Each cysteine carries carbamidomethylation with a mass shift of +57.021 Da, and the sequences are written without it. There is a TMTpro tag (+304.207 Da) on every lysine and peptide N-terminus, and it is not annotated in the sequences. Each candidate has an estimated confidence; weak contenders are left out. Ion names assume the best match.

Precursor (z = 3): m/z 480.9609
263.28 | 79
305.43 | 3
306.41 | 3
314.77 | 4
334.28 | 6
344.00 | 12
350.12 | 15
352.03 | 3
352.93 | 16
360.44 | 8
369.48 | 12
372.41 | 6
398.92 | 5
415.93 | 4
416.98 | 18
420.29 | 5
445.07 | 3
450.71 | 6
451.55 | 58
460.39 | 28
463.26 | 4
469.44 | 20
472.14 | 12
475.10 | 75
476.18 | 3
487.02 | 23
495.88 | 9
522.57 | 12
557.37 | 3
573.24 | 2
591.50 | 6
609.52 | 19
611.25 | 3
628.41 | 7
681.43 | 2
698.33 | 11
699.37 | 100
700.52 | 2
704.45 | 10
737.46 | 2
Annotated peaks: 344.00 b4-H2O^2+, 352.93 b4^2+, 369.48 y4^2+, 416.98 b5^2+ or y5-H2O^2+, 451.55 y1, 460.39 b6^2+ or y6-H2O^2+, 469.44 y6^2+, 475.10 precursor-H2O^3+, 487.02 b7-H2O^2+, 495.88 b7^2+, 522.57 y2, 609.52 y3, 704.45 b4, 737.46 y4
Candidates, best first:
- AQSLQSAK [99%]
Chemical formula: C50[13C]14H111N13[15N]4O19
Calculated monoisotopic mass: 1439.8593 Da
Precursor mass error: +1.1 ppm
Intensity explained: 51%
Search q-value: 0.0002
Protein: Periplakin (PPL, O60437)
Residues: 722-729
Observed mass: 1439.861 Da

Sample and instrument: The sample was obtained from Homo sapiens. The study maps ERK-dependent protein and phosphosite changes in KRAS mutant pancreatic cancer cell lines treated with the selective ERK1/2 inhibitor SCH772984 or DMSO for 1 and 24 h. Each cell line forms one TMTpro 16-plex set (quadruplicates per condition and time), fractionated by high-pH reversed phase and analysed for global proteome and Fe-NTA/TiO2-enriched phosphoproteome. The sample: material: cultured cells; health: pancreatic ductal adenocarcinoma (KRAS mutant); extract: total peptides (global proteome); multiplexed conditions: SCH772984 1 uM vs vehicle (DMSO), 1 h and 24 h; fraction: 8. Protease: trypsin. Fragmentation by CID; spectra measured on Orbitrap Fusion Lumos. Fragment tolerance: 0.5 m/z.